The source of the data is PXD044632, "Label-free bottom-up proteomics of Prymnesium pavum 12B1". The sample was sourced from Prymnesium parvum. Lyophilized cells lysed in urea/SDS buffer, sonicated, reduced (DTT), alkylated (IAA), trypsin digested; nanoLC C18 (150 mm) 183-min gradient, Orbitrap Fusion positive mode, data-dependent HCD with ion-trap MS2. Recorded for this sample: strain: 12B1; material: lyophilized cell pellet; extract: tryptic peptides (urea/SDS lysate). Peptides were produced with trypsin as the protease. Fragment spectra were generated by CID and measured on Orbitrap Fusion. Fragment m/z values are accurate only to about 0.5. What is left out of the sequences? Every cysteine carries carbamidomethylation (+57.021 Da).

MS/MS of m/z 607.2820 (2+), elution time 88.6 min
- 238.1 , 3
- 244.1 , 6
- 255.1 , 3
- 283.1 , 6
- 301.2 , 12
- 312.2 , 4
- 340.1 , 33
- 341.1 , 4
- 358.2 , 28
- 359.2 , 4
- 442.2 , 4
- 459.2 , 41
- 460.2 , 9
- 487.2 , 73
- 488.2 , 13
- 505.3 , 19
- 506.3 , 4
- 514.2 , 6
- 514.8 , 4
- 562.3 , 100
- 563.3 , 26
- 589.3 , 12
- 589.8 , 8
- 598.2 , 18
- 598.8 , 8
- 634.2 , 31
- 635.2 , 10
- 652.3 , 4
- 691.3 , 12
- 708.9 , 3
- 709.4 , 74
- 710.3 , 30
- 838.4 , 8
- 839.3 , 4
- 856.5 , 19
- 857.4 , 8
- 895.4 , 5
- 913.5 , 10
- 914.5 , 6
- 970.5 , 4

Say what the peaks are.
y6+	562.3
y7+ or b8+	709.4
b6-H2O+	487.2
b5-H2O+	340.1
b7-H2O+	634.2
y4+ or b5+	358.2
y6+ isotope	563.3
y8+	856.5
b6+ or y5+	505.3
parent-H2O++	598.2
b6-H2O+ isotope	488.2
y3+ or b4+	301.2
b8-H2O+	691.3
y9+ or b10+	913.5
b7-H2O+ isotope	635.2
y8+ isotope	857.4
b9-H2O+	838.4
b4-H2O+	283.1
y11++	514.2
b10-H2O+	895.4
b7+	652.3
b9-H2O+ isotope	839.3

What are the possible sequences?
EGGGGFFGFGGPK
Posterior probability: 0.99

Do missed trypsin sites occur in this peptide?
None present.